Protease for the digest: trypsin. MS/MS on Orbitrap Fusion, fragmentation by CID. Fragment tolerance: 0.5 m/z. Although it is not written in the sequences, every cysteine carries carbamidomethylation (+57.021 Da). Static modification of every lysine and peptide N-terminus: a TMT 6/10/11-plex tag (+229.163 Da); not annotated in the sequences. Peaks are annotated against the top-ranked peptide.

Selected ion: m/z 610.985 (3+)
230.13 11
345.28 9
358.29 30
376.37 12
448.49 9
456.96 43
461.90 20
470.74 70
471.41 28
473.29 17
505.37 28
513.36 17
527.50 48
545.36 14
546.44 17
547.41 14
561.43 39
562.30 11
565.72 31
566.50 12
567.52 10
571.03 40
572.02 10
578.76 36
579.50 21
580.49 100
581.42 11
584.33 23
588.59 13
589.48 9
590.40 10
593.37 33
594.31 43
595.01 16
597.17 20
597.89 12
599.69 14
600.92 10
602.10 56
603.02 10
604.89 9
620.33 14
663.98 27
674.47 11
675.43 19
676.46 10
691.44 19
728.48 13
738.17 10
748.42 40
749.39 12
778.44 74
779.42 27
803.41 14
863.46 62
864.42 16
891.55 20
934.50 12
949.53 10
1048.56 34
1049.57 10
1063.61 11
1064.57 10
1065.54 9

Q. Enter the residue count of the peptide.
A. 12 amino acid residues.

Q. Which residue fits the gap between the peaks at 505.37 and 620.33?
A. The gap equals 114.96 and corresponds to aspartate (D), which has a residue mass of 115.03.

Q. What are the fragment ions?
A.
376.37  y1
505.37  y2
620.33  y3
691.44  y4
778.44  y5
891.55  y6
565.72  y8²⁺
358.29  b1
803.41  b5
470.74  b6²⁺
527.50  b7²⁺
571.03  b8²⁺
663.98  b10²⁺
461.90  b6-H2O²⁺
674.47  y4-NH3 or a4
728.48  b11²⁺ or y11-H2O²⁺
779.42  y5 isotope

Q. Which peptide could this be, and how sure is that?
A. QPSCTHISADEK, firm

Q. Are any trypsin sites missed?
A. None were missed.

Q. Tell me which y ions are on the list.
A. y1, y2, y3, y4, y5, y6 and y8.

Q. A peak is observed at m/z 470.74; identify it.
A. The annotation at m/z 470.74 is b6²⁺, which stands for the first 6 residues (QPSCTH), charge 2+.

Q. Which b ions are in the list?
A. b1, b5, b6, b7, b8 and b10.